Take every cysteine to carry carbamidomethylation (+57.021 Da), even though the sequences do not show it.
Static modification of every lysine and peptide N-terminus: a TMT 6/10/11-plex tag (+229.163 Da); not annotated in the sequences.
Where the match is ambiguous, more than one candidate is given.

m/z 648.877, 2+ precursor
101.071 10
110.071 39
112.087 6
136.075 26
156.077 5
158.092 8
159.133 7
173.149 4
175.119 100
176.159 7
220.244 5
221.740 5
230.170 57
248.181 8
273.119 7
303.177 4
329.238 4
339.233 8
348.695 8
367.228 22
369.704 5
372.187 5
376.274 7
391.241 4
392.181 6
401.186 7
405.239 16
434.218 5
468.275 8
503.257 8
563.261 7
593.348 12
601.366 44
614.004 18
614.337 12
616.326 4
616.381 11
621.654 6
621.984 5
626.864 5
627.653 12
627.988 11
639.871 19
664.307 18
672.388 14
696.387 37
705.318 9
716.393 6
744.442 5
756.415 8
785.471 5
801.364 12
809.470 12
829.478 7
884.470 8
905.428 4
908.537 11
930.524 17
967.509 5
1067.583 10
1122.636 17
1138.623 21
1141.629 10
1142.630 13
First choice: HTIDLVVDR
P(correct): 0.99
Calculated mass: 1295.7400 Da; Matched intensity: 55%; Order not shown by the fragments: V7-D8
Fragment matches: 110.071 imm H, 112.087 imm R-NH3, 158.092 y1-NH3, 175.119 y1, 230.170 intact tag, 273.119 y2-NH3, 339.233 a1, 348.695 b4²⁺, 367.228 b1, 372.187 y3-NH3, 405.239 b5²⁺, 468.275 b2, 601.366 y5, 639.871 precursor-H2O²⁺, 696.387 b4, 716.393 y6, 809.470 b5, 829.478 y7, 908.537 b6, 930.524 y8, 1122.636 b8
Likely also present: VYTYQM(ox)LHTEVCR (3+, m/z 648.99): 434.218 y3, 563.261 y4, 593.348 b3, 664.307 y5, 756.415 b4, 801.364 y6, 884.470 b5

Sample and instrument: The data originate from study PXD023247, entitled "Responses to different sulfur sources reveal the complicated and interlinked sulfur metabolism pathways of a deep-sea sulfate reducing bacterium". Material from Oceanidesulfovibrio marinus was analysed. Recorded for this sample: run type: fraction series; strain: CS1; material: cells. The proteins had been digested by trypsin. Fragmentation: HCD; instrument: Q Exactive Plus.